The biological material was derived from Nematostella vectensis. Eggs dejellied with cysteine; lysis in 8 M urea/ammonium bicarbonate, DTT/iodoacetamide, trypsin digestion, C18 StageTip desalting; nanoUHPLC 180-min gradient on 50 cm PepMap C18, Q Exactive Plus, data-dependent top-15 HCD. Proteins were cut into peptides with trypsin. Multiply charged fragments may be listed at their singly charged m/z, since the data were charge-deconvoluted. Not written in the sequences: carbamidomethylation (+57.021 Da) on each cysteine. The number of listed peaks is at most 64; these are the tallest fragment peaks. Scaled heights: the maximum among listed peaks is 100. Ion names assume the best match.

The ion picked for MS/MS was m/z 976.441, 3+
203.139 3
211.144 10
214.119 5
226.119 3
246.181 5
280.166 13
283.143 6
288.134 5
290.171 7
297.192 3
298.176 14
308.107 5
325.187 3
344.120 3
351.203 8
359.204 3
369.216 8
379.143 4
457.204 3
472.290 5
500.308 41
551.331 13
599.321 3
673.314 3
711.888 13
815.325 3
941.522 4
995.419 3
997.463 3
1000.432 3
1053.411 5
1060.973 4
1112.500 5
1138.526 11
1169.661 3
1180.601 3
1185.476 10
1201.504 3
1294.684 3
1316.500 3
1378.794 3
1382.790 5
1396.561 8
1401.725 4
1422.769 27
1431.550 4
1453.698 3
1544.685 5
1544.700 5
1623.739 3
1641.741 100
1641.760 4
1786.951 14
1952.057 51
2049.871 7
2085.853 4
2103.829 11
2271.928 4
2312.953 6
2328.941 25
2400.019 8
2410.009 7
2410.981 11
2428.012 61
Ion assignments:
203.139  y2 +AI
290.171  y3 +S
500.308  y5 +PI
308.107  b2 +FC
379.143  b3 +A
1185.476  b10
1431.550  b12 +MD
2103.829  b17
2271.928  b19 +PA
2328.941  b20 +G
2428.012  b21 +V
2410.009  b21-H2O
2410.981  b21-NH3
2400.019  a21
226.119  int. PAG
280.166  int. PIS-H2O
298.176  int. PIS
325.187  int. PAGV
369.216  int. PISA
Putative peptide: FCAPSDHCPIMDKDWENPAGVPISAI
P(correct): 99%
Intensity explained: 38%
Bonds covered: 10 of 25
Peptide ends: one end was not made by the enzyme
Order not shown by the fragments: F1-C2, P4-I10, M11-D12, K13-N17, P18-A19, P22-I23, A25-I26